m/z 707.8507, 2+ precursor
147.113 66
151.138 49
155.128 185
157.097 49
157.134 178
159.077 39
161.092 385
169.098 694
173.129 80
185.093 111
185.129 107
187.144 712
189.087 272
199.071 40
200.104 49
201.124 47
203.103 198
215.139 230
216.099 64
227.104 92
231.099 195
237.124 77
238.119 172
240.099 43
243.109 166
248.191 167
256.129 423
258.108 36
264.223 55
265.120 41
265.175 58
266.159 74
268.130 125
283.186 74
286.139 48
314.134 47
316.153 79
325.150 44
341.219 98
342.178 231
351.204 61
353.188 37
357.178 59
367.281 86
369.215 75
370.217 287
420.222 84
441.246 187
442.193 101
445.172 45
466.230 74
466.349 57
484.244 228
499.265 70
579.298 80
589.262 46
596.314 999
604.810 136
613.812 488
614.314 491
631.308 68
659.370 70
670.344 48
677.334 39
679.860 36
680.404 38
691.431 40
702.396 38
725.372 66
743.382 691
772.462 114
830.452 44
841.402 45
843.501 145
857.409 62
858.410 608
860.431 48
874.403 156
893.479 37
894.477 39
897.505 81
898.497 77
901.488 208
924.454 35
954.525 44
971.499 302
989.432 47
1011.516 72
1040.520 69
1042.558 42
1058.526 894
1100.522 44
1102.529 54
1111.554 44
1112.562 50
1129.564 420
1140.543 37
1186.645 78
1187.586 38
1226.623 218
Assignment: TSPASLDFPESQK[+8.0142]
ID confidence: 0.99
Molecular formula: C55[13C]6H95N13[15N]2O23; Cleavages seen: 11 of 12; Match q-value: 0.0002; Source protein: Chromosome alignment-maintaining phosphoprotein 1 (CHAMP1, Q96JM3); Protein's organism: Homo sapiens; Residues whose order the peaks leave open: T1-S2
Peak identities: y1 at 155.13, y2 at 283.19, y3 at 370.22, y4 at 499.27, y5 at 596.31, y6 at 743.38, y7 at 858.41, y8 at 971.50, y9 at 1058.53, y10 at 1129.56, y11 at 1226.62, y11^2+ at 613.81, b2 at 189.09, b3 at 286.14, b4 at 357.18, y2-18 at 265.18, y2-17 at 266.16, y3-17 at 353.19, y6-18 at 725.37, y9-18 at 1040.52, y10-18 at 1111.55, y11-18^2+ at 604.81, b3-18 at 268.13, a2 at 161.09, internal SP-28 at 157.10, internal AS at 159.08, internal PA at 169.10, internal SL-28 at 173.13, internal SP at 185.09, internal SL at 201.12, internal SQ at 216.10, internal PE at 227.10, internal SPA-18 at 238.12, internal SPA at 256.13, internal PES at 314.13, internal SLD at 316.15, internal PASL at 369.22, internal PESQ at 442.19, internal PASLD at 484.24, internal PASLDF at 631.31, y11^2+ isotope at 614.31, y10-18 isotope at 1112.56

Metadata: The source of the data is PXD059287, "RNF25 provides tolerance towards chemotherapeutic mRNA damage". The sample under study is from Homo sapiens. SILAC HAP1 lysates (RIPA, 500 mM NaCl, sonication) pooled 1:1:1, acetone precipitated, trypsin digested; diGly antibody or TiO2 enrichment, SCX fractionation, StageTips; nanoLC C18 55 cm, DDA top15 HCD on Orbitrap. Sample details: strain: HAP1; material: cells; dose: 5 µM; time: 4 hours; extract: diGly (ubiquitin remnant) peptide enrichment. Digestion protease: trypsin. Tandem mass spectra were obtained on Q Exactive Plus by means of HCD fragmentation.